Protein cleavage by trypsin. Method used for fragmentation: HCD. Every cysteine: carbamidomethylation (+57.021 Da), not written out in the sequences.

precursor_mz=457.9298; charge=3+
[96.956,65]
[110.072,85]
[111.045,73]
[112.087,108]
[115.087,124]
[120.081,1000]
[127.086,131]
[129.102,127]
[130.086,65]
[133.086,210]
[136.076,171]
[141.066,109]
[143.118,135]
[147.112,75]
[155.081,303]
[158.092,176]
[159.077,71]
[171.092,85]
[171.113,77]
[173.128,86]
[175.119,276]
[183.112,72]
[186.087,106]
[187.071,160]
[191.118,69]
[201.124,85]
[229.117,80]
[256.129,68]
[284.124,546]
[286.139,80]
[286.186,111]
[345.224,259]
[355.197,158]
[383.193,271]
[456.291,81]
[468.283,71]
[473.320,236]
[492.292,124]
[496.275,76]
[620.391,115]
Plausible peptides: {"PGEVLANAFGLRK": "secure, 99%"}
Chemical formula: C62H102N18O17
Precursor mass error: +0.4 ppm
Matched intensity: 71%
Bonds covered: 7 of 12
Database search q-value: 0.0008
Measured neutral mass: 1370.768 Da
Order not fixed by the main ion series: P1-G2, A6-A8, G10-R12
Explained peaks: imm. R-NH3 at 112.087; imm. F at 120.081; a(2) at 127.086; y(1)-H2O at 129.102; y(1)-NH3 at 130.086; GL-CO internal at 143.118; y(1) at 147.112; b(2) at 155.081; AN-CO internal at 158.092; GE-CO internal at 159.077; GL internal at 171.113; AN internal at 186.087; GE internal at 187.071; EV-CO internal at 201.124; EV internal at 229.117; a(3) at 256.129; b(3) at 284.124; GEV internal at 286.139; y(2)-NH3 at 286.186; a(4) at 355.197; b(4) at 383.193; y(4)-NH3 at 456.291; a(5) at 468.283; y(4) at 473.320; b(5) at 496.275; y(5) at 620.391